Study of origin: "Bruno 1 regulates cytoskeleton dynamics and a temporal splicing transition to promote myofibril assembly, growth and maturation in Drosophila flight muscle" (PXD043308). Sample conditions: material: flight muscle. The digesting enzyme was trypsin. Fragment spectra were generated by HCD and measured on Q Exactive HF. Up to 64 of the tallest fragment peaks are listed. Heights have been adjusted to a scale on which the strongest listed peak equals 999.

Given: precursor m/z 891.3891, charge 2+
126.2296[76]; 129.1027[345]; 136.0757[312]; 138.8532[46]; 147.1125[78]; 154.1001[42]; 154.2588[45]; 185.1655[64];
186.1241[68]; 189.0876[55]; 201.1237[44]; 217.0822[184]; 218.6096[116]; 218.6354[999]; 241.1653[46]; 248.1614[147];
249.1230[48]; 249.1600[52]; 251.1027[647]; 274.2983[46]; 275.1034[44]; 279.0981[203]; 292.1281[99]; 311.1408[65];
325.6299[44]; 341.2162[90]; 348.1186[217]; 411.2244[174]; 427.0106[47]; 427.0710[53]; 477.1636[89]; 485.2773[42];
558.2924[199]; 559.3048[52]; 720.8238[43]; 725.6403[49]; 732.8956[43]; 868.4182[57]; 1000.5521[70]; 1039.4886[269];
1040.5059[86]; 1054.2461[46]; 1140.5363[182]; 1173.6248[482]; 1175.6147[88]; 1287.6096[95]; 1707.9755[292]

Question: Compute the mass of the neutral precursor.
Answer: That works out to 1780.764 Da: (m/z − 1.00728) × 2.

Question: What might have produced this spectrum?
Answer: DYSEFTGNFYFYTK
Probability: 0.99
Alternatives: nothing close

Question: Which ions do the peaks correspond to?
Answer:
ion	m/z
y1-H2O+	129.1027
immonium Y	136.0757
y1+	147.1125
y2+	248.1614
a2+	251.1027
b2+	279.0981
b3-H2O+	348.1186
y3+	411.2244
b4-H2O+	477.1636
y4+	558.2924
y6+	868.4182
y8+	1039.4886
y9+	1140.5363
y10+	1287.6096

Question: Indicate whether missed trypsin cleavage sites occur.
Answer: The peptide contains none.

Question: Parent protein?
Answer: Larval serum protein 1 gamma chain (Lsp1gamma, P11997), residues 201 to 214.